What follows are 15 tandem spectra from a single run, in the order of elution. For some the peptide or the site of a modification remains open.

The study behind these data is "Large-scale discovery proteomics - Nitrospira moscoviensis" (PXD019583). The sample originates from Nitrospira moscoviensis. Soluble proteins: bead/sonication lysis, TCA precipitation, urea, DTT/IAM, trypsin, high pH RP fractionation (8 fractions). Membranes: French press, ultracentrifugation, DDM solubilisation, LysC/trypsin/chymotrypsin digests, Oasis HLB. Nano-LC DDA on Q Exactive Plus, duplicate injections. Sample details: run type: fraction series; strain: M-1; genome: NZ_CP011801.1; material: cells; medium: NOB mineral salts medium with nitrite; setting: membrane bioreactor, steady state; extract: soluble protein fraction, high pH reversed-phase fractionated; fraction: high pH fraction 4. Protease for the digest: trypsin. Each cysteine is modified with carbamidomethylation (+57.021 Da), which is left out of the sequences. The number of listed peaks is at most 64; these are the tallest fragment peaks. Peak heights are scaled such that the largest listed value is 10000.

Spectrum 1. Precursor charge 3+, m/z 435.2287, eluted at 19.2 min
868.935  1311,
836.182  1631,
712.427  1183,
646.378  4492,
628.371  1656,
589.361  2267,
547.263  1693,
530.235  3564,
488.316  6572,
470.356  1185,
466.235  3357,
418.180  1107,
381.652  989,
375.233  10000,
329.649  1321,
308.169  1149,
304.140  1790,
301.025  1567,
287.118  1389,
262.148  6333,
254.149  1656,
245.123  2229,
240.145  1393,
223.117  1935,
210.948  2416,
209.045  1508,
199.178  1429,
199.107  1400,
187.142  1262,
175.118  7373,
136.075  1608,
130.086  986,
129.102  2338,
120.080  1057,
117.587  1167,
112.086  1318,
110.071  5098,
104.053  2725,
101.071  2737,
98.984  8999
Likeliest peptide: M(+15.99)RPEQGTLISR - 99%
Mods: oxidation on M1
Formula: C53H94N18O18S
Theoretical neutral mass: 1302.6714 Da
Precursor mass error: -5.5 ppm
Cleavages seen: 8 of 10
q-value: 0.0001
Protein's organism: Nitrospira moscoviensis
Labelled peaks: 375.23: y3, 175.12: y1, 488.32: y4, 262.15: y2, 646.38: y6, 530.24: b4, 466.24: b4-CH4SO, 101.07: immonium Q, 104.05: immonium M, 589.36: y5, 245.12: y2-NH3, 304.14: b2, 628.37: y6-H2O, 240.15: b2-CH4SO, 287.12: b2-NH3, 329.65: b5(2+), 112.09: immonium R-NH3

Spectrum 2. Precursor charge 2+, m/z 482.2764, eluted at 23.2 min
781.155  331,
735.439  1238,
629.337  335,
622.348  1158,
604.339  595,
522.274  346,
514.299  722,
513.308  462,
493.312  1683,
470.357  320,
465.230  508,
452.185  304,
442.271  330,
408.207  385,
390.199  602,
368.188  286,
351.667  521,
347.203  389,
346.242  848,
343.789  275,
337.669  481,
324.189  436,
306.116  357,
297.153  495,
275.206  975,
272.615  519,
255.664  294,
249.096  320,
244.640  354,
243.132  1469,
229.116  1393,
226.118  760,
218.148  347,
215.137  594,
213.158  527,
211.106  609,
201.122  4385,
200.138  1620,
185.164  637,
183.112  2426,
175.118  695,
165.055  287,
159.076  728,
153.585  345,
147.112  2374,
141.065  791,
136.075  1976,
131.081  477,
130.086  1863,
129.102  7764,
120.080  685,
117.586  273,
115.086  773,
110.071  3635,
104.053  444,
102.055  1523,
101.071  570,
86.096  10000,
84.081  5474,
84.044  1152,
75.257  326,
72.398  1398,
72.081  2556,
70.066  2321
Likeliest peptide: EVLEFAKK - 99%
Mods: none
Formula: C45H74N10O13
Theoretical neutral mass: 962.5437 Da
Precursor mass error: -5.6 ppm
Cleavages seen: 6 of 7
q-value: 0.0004
Protein's organism: Nitrospira moscoviensis
Labelled peaks: 86.10: immonium L/I, 129.10: y1-H2O, 84.08: immonium K-NH3, 201.12: a2, 72.08: immonium V, 147.11: y1, 130.09: y1-NH3, 493.31: y4, 200.14: internal-AK, 102.06: a1, 243.13: internal-LE, 229.12: b2, 735.44: y6, 622.35: y5, 84.04: immonium E-H2O, 275.21: y2, 346.24: y3, 120.08: immonium F, 185.16: internal-VL-CO, 211.11: b2-H2O, 390.20: internal-LEF, 604.34: y5-H2O, 215.14: internal-LE-CO, 213.16: internal-VL, 324.19: b3-H2O, 347.20: internal-FAK

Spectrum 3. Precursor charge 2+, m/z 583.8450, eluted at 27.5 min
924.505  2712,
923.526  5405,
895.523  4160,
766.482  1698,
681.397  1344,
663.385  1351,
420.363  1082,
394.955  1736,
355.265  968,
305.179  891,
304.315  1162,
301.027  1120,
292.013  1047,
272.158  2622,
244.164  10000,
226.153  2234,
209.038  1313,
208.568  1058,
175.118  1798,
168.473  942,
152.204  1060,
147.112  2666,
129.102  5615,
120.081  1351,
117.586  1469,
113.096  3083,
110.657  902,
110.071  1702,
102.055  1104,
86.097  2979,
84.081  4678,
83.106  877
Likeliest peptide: LGVRPASIEPK - 90%
Mods: none
Formula: C52H91N15O15
Theoretical neutral mass: 1165.6819 Da
Precursor mass error: -5.5 ppm
Cleavages seen: 3 of 10
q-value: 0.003
Protein's organism: Nitrospira moscoviensis
Labelled peaks: 244.16: y2, 129.10: y1-H2O, 923.53: b9, 84.08: immonium K-NH3, 86.10: immonium L/I, 147.11: y1, 272.16: internal-ASI, 226.15: y2-H2O, 663.39: b7-H2O, 681.40: b7, 102.06: immonium E

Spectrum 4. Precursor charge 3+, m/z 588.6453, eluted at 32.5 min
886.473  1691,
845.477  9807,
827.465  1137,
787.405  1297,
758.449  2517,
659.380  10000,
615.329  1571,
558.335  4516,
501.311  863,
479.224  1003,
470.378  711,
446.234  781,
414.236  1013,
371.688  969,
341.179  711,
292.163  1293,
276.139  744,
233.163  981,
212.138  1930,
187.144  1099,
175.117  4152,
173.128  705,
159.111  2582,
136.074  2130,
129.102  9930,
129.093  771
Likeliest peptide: M(+15.99)KEGKDTISVTGNVLR - 90%
Mods: oxidation on M1
Formula: C73H130N22O26S
Theoretical neutral mass: 1762.9247 Da
Precursor mass error: -6.0 ppm
Cleavages seen: 7 of 15
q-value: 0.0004
Protein's organism: Nitrospira moscoviensis
Labelled peaks: 659.38: y6, 845.48: y8, 558.34: y5, 175.12: y1, 758.45: y7, 212.14: b2-CH4SO, 827.47: y8-H2O, 414.24: y8-H2O(2+), 501.31: y4, 276.14: b2, 341.18: b3-CH4SO

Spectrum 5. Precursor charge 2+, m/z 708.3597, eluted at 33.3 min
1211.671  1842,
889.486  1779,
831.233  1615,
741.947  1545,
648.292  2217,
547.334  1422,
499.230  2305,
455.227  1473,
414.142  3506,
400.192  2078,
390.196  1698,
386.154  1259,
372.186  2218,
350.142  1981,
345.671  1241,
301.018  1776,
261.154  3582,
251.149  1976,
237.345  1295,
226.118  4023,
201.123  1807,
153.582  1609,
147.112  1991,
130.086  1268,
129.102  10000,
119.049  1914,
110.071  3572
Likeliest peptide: M(+15.99)EHIISVTVENK - 90%
Mods: oxidation on M1
Formula: C60H102N16O21S
Theoretical neutral mass: 1414.7126 Da
Precursor mass error: -5.5 ppm
Cleavages seen: 5 of 11
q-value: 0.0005
Protein's organism: Nitrospira moscoviensis
Labelled peaks: 129.10: y1-H2O, 261.15: y2, 110.07: immonium H, 414.14: b3, 372.19: y3-H2O, 147.11: y1, 350.14: b3-CH4SO, 889.49: y8, 390.20: y3, 455.23: b8-H2O(2+), 130.09: y1-NH3

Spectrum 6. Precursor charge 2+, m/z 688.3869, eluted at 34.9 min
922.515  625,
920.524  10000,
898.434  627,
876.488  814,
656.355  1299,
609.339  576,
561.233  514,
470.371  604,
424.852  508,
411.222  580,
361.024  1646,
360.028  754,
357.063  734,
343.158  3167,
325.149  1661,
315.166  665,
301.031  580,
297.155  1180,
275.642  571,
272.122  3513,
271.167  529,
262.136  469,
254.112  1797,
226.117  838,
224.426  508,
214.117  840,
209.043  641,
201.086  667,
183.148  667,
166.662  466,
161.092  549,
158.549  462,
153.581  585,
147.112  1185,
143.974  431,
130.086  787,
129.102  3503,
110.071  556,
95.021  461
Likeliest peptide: EAAAIPITPHTVR - 90%
Mods: none
Formula: C61H102N18O18
Theoretical neutral mass: 1374.7619 Da
Precursor mass error: -2.0 ppm
Cleavages seen: 5 of 12
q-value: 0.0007
Protein's organism: Nitrospira moscoviensis
Labelled peaks: 920.52: y8, 272.12: b3, 343.16: b4, 254.11: b3-H2O, 325.15: b4-H2O, 214.12: internal-AAA, 201.09: b2, 315.17: a4, 609.34: y5, 110.07: immonium H

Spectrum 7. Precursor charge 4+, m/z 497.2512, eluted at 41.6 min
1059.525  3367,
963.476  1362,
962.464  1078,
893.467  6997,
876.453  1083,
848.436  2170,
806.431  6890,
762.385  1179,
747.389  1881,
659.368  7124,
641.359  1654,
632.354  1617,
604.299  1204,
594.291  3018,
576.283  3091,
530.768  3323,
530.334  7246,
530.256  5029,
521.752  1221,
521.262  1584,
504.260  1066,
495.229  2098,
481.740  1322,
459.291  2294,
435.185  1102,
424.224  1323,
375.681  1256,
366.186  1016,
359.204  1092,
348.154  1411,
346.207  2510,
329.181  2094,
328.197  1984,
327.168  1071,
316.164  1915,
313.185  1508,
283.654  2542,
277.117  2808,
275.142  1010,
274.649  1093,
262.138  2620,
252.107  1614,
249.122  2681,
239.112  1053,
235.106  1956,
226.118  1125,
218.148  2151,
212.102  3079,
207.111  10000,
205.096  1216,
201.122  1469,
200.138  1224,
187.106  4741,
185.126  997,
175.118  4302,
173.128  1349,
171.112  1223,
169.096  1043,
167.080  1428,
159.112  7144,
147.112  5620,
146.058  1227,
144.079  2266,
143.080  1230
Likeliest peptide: AANHTVVSFPNTDKLEDK - 99%
Mods: none
Formula: C86H136N24O30
Theoretical neutral mass: 1984.9854 Da
Precursor mass error: -4.9 ppm
Cleavages seen: 11 of 17
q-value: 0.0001
Protein's organism: Nitrospira moscoviensis
Labelled peaks: 147.11: y1, 530.26: y9(2+), 1059.53: y9, 576.28: b6-H2O, 594.29: b6, 262.14: y2, 848.44: y7, 495.23: b5, 747.39: y6, 632.35: y5, 521.26: y9-H2O(2+), 481.74: y8(2+), 143.08: b2, 521.75: y9-NH3(2+), 762.39: b8-H2O, 962.46: y8, 504.26: y4, 239.11: b3-H2O
Probable co-eluting peptide: VSFEALQAK [z=2] - 187.11: b2, 218.15: y2, 346.21: y3, 459.29: y4, 659.37: y6, 806.43: y7, 893.47: y8

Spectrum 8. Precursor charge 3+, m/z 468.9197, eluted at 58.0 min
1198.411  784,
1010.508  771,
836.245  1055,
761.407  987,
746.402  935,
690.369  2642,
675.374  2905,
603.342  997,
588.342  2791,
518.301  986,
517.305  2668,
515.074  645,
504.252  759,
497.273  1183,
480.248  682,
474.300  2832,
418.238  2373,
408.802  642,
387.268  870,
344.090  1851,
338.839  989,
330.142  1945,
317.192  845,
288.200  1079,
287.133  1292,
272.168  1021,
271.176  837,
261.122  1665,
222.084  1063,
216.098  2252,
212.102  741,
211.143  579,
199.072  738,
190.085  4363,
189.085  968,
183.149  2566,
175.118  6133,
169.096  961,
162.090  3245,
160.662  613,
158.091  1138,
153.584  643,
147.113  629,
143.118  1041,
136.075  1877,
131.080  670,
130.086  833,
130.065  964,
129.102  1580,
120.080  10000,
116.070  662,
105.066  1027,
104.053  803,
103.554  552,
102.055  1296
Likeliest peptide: SQAPIFASESVIR - 99%
Mods: none
Formula: C62H101N17O20
Theoretical neutral mass: 1403.7409 Da
Precursor mass error: -2.6 ppm
Cleavages seen: 10 of 12
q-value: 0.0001
Protein's organism: Nitrospira moscoviensis
Labelled peaks: 120.08: immonium F, 175.12: y1, 474.30: y4, 690.37: y6, 216.10: b2, 102.06: immonium E, 287.13: b3, 497.27: b5, 158.09: y1-NH3, 288.20: y2, 603.34: y5, 761.41: y7, 387.27: y3, 271.18: y2-NH3, 199.07: b2-NH3, 480.25: b5-NH3

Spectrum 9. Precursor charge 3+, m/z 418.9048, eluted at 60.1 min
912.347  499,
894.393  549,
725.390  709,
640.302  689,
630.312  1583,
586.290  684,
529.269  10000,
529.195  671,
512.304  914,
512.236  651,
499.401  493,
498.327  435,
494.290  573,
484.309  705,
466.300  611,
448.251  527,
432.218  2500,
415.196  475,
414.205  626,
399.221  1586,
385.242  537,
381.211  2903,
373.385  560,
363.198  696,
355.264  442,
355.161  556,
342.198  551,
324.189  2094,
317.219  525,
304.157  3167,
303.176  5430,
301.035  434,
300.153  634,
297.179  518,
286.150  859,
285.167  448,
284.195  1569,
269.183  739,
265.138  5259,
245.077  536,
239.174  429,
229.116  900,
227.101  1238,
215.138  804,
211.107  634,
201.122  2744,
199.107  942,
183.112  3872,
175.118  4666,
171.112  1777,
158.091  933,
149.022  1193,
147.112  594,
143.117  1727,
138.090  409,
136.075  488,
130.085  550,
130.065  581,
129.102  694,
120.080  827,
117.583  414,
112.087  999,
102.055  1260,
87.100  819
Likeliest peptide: EVLGLLTPEQR - 99%
Mods: none
Formula: C55H95N15O18
Theoretical neutral mass: 1253.6980 Da
Precursor mass error: -4.3 ppm
Cleavages seen: 9 of 10
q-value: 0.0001
Protein's organism: Nitrospira moscoviensis
Labelled peaks: 529.27: y4, 303.18: y2, 265.14: y4(2+), 175.12: y1, 381.21: b4-H2O, 201.12: a2, 432.22: y3, 324.19: b3-H2O, 171.11: internal-LG, 143.12: internal-LG-CO, 399.22: b4, 630.31: y5, 284.20: internal-LGL, 102.06: a1, 227.10: internal-PE, 112.09: immonium R-NH3, 199.11: internal-TP, 158.09: y1-NH3, 512.30: b5, 229.12: b2, 286.15: y2-NH3, 215.14: internal-LT, 725.39: y6-H2O, 484.31: a5, 363.20: y6-H2O(2+), 512.24: y4-NH3, 211.11: b2-H2O, 414.21: y3-H2O, 494.29: b5-H2O, 355.16: internal-PEQ, 342.20: b3, 385.24: internal-GLLT, 448.25: y8-H2O(2+), 285.17: y2-H2O

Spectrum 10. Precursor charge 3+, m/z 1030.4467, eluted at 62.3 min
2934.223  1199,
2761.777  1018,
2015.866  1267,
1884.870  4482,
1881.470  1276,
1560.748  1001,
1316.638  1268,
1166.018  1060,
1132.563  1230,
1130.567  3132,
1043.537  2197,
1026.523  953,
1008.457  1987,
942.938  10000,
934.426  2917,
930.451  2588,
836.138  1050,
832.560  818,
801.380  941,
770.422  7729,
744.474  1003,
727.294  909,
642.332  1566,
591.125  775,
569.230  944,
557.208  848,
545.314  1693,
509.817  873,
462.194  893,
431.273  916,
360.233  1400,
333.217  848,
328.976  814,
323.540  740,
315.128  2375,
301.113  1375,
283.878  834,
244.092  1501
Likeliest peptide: NADGSESVDQAMPGENGNWSLCPQNAGRK - 90%
Mods: only the fixed ones
Formula: C124H193N41O48S2
Theoretical neutral mass: 3088.3363 Da
Precursor mass error: -5.8 ppm
Cleavages seen: 12 of 28
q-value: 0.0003
Protein's organism: Nitrospira moscoviensis
Labelled peaks: 942.94: y17(2+), 770.42: y7, 1884.87: y17, 1130.57: y10, 934.43: y17-NH3(2+), 930.45: y8, 315.13: internal-DQA, 1043.54: y9, 1008.46: y18(2+), 545.31: y5, 244.09: internal-DQ, 360.23: y3, 301.11: b3, 1316.64: y11, 569.23: internal-PGENGN, 801.38: y14(2+), 431.27: y4

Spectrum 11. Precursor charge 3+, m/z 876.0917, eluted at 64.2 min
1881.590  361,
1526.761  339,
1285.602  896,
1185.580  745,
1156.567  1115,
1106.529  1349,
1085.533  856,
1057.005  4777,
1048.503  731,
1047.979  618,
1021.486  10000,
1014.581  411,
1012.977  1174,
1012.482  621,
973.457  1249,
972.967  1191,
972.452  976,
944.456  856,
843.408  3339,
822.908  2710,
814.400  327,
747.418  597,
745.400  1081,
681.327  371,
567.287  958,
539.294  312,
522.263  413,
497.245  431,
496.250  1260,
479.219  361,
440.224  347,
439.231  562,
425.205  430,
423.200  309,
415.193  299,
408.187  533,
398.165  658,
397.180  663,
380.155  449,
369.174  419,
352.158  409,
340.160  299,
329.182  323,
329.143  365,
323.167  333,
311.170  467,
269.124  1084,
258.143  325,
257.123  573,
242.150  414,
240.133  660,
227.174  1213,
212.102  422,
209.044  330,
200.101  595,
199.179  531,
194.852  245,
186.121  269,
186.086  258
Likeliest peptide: GAQGTVAPGGGEPSMGEEIRPLTQMR - 90%
Mods: none
Formula: C108H180N34O38S2
Theoretical neutral mass: 2625.2639 Da
Precursor mass error: -4.1 ppm
Cleavages seen: 9 of 25
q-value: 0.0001
Protein's organism: Nitrospira moscoviensis
Labelled peaks: 1021.49: y19(2+), 1057.01: y20(2+), 822.91: y14(2+), 1106.53: y21(2+), 496.25: b6-H2O, 972.97: y18(2+), 1012.98: y19-NH3(2+), 269.12: internal-PGGG, 745.40: y6, 567.29: b7-H2O, 944.46: y17(2+), 1185.58: y23(2+), 1048.50: y20-NH3(2+), 397.18: b5-H2O, 240.13: internal-GTV-H2O, 398.17: b5-NH3, 1012.48: y19-H2O(2+), 1047.98: y20-H2O(2+), 200.10: internal-AQ, 257.12: b3, 212.10: internal-PGG, 1014.58: y8, 814.40: y14-NH3(2+), 258.14: internal-GTV, 329.18: internal-GTVA, 415.19: b5, 186.09: internal-QG
Probable co-eluting peptide: ILLQEALEPEAAHYR [z=2] - 227.17: b2, 843.41: y7, 972.45: y8, 1085.53: y9, 1156.57: y10, 1285.60: y11

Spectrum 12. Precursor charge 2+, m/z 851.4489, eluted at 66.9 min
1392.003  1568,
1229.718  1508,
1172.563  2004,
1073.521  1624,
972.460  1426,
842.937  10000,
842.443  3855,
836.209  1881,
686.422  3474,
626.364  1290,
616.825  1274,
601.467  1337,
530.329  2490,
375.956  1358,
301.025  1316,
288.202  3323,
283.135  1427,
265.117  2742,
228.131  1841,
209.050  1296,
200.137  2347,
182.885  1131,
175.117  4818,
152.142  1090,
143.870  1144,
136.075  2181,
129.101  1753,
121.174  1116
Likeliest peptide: RQVLESCLADLELR - 90%
Mods: only the fixed ones
Formula: C71H124N22O24S
Theoretical neutral mass: 1700.8880 Da
Precursor mass error: -2.8 ppm
Cleavages seen: 4 of 13
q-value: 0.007
Protein's organism: Nitrospira moscoviensis
Labelled peaks: 842.94: p-NH3(2+), 175.12: y1, 842.44: p-H2O(2+), 288.20: y2, 530.33: y4, 1172.56: b10, 626.36: b5

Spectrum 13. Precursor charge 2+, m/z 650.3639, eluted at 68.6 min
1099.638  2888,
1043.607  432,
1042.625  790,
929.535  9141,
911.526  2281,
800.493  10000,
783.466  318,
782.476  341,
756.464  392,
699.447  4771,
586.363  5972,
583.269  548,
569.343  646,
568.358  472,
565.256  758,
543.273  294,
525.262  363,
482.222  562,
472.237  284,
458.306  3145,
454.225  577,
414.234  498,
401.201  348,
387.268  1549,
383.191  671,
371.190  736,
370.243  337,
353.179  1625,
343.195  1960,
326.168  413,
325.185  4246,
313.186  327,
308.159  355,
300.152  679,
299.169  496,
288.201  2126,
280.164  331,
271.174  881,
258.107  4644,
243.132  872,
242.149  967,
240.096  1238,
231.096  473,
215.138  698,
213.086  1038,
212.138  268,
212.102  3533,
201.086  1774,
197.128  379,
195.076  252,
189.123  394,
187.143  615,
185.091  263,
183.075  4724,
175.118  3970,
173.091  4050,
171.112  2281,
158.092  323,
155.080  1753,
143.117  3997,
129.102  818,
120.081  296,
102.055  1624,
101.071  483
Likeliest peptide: EAGLETIQAVIR - 99%
Mods: none
Formula: C56H98N16O19
Theoretical neutral mass: 1298.7194 Da
Precursor mass error: -4.7 ppm
Cleavages seen: 10 of 11
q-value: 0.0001
Protein's organism: Nitrospira moscoviensis
Labelled peaks: 800.49: y7, 929.54: y8, 586.36: y5, 699.45: y6, 183.08: b2-H2O, 258.11: b3, 173.09: a2, 143.12: internal-GL-CO, 175.12: y1, 458.31: y4, 1099.64: y10, 171.11: internal-GL, 911.53: y8-H2O, 288.20: y2, 343.20: a4, 201.09: b2, 353.18: b4-H2O, 102.06: a1, 387.27: y3, 240.10: b3-H2O, 213.09: internal-ET-H2O, 242.15: internal-IQ, 271.17: y2-NH3, 243.13: internal-LE, 1042.63: y9, 371.19: b4, 215.14: internal-TI, 300.15: internal-GLE, 569.34: y5-NH3, 187.14: internal-TI-CO, 482.22: b5-H2O, 583.27: b6-H2O, 414.23: internal-TIQA, 299.17: internal-QAV, 101.07: immonium Q, 231.10: internal-ET, 197.13: internal-TI-H2O, 401.20: internal-GLET, 782.48: y7-H2O, 370.24: y3-NH3, 313.19: internal-IQA, 158.09: y1-NH3, 783.47: y7-NH3, 472.24: internal-ETIQ

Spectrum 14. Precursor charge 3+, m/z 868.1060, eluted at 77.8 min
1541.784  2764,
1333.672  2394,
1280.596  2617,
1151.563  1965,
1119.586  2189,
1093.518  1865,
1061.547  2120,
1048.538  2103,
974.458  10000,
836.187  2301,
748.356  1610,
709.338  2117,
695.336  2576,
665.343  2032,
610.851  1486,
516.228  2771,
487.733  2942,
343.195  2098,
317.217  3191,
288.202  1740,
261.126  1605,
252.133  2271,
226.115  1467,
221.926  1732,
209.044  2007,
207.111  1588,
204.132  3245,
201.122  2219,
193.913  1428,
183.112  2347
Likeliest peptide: IDPAPAPISAQPATAVQPEEMAELR - 60%
Labelled peaks: 974.46: y8, 487.73: y8(2+), 1541.78: y14, 201.12: a2, 1061.55: b11, 343.20: internal-ATAV, 288.20: y2, 748.36: y6

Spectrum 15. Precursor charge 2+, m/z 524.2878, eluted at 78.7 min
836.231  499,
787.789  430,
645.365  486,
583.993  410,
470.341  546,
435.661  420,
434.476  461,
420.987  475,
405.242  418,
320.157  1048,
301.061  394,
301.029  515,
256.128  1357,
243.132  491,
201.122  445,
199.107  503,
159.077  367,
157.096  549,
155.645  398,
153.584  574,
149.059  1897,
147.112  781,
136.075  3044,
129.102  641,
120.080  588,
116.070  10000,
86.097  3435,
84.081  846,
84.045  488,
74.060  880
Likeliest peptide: VGYLLEVGTP - 90%
Mods: none
Formula: C49H78N10O15
Theoretical neutral mass: 1046.5648 Da
Precursor mass error: -3.6 ppm
Cleavages seen: 3 of 9
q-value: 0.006
Protein's organism: Nitrospira moscoviensis
Labelled peaks: 116.07: y1, 86.10: immonium L/I, 136.08: immonium Y, 256.13: y3-H2O, 320.16: b3, 74.06: immonium T, 129.10: a2, 157.10: b2, 199.11: y2-H2O, 243.13: internal-LE, 84.05: immonium E-H2O, 159.08: internal-GT